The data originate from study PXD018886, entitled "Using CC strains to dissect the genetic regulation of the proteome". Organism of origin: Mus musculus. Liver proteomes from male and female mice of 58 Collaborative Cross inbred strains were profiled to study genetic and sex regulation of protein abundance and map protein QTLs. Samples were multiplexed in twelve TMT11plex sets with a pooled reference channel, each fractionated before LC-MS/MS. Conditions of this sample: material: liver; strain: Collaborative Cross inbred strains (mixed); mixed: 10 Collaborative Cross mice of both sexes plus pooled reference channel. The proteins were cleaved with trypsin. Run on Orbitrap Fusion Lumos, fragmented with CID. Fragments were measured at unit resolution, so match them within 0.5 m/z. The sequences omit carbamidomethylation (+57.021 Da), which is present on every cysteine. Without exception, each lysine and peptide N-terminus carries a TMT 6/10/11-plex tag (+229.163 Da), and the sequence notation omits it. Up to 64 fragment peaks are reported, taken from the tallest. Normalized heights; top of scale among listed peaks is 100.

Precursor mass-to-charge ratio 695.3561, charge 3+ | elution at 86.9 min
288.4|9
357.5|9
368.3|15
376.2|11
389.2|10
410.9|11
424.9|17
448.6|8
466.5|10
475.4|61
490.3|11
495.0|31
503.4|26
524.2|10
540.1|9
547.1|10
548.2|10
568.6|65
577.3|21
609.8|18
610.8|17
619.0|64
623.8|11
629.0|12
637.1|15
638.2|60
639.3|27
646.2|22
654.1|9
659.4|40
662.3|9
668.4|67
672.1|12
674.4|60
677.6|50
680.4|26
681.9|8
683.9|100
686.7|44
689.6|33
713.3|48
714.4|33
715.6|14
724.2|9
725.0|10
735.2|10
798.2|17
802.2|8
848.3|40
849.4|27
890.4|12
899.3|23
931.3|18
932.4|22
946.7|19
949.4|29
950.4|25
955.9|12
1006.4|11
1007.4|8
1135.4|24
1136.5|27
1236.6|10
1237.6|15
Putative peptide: FTCPLTGM(ox)W(diox)PINTLR
Assignment confidence: high
Competing matches: none
Modifications: oxidation on M8 and dioxidation on W9
Molecular formula: C90[13C]4H147N22[15N]O26S2
Monoisotopic mass: 2083.0434 Da
Precursor mass error: +1.5 ppm
Matched intensity: 37%
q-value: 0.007
Observed mass: 2083.046 Da
Identified fragments:
389.2 → y3 +TLR
713.3 → y6 +PIN
466.5 → y7(2+) +W(diox)
540.1 → y8(2+) +M(ox)
1135.4 → y9 +G
1236.6 → y10 +T
619.0 → y10(2+)
638.2 → b3 +FTC
949.4 → b6 +PLT
475.4 → b6(2+)
1006.4 → b7 +G
577.3 → b8(2+) +M(ox)
686.7 → b9(2+) +W(diox)
955.9 → b14(2+)
495.0 → b7-H2O(2+)
735.2 → b4 or b10(2+)
848.3 → b5 or b12(2+)
689.6 → precursor-H2O(3+)
639.3 → b3 iso1
1007.4 → b7 iso1